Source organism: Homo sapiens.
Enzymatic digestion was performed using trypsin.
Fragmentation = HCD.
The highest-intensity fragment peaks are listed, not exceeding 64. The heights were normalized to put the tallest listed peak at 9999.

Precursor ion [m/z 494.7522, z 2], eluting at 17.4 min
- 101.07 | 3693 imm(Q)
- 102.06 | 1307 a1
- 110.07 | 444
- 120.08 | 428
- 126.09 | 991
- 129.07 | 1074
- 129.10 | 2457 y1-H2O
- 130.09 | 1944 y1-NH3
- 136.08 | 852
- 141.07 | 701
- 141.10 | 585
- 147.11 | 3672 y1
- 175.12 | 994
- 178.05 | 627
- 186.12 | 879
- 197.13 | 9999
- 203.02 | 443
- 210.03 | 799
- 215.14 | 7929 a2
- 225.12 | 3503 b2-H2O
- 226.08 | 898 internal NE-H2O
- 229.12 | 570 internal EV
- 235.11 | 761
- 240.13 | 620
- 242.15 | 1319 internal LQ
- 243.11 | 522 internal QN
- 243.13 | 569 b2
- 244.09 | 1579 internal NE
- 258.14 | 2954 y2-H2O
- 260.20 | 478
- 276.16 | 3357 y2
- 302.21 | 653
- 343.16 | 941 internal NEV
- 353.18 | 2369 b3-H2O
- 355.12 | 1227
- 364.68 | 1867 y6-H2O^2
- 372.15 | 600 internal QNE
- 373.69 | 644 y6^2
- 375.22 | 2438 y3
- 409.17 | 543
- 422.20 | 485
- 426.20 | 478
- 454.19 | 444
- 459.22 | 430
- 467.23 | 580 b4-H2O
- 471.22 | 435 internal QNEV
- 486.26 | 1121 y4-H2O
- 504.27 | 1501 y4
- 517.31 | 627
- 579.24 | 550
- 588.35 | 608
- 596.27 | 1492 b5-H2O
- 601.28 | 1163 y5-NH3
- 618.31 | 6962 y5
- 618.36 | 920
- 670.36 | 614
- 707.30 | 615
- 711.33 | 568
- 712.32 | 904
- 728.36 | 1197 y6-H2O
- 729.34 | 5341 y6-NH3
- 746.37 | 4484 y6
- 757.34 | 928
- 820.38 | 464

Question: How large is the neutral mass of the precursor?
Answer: 987.490 Da, calculated as (m/z − 1.00728) × 2.

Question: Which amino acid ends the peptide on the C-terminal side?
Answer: Lysine (K)

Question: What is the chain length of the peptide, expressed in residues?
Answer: The peptide is 8 residues long.

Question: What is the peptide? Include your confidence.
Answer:
* ELQNEVEK, 0.99

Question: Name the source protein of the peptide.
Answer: Polyadenylate-binding protein 2 (PABPN1, Q86U42), residues 138 to 145 (shared; other genes: 1).

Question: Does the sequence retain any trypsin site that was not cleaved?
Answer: None were missed.

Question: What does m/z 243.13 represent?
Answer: The peak at m/z 243.13 is assigned to b2, which represents the first 2 residues (EL), charge 1+.

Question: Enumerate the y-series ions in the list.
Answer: y1, y2, y3, y4, y5 and y6.